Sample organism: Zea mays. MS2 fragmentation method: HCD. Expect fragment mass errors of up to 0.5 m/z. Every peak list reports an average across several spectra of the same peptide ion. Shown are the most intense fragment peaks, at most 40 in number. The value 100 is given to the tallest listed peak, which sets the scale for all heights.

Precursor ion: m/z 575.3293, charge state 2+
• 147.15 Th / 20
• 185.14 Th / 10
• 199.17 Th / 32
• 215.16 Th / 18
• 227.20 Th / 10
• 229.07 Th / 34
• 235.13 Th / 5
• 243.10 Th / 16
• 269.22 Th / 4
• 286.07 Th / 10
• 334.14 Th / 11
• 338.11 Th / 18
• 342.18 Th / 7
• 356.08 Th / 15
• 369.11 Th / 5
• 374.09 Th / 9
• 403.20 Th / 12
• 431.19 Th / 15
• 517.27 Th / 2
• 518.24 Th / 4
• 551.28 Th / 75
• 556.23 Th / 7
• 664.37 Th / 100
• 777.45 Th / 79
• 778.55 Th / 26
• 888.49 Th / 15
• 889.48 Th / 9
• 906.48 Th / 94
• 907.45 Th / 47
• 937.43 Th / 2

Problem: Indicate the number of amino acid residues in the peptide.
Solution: Its length is 11 residues.

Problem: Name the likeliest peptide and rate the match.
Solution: {"SGVEILAFVSK": "99%"}

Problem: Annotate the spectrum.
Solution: y1 +K 147.15, y5 551.28, y6 +L 664.37, y7 +I 777.45, y8 +E 906.48, b4-NH3 356.08, y8-H2O or a9 888.49, y7 isotope 778.55, y8 isotope 907.45

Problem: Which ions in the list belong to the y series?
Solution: y1, y5, y6, y7 and y8.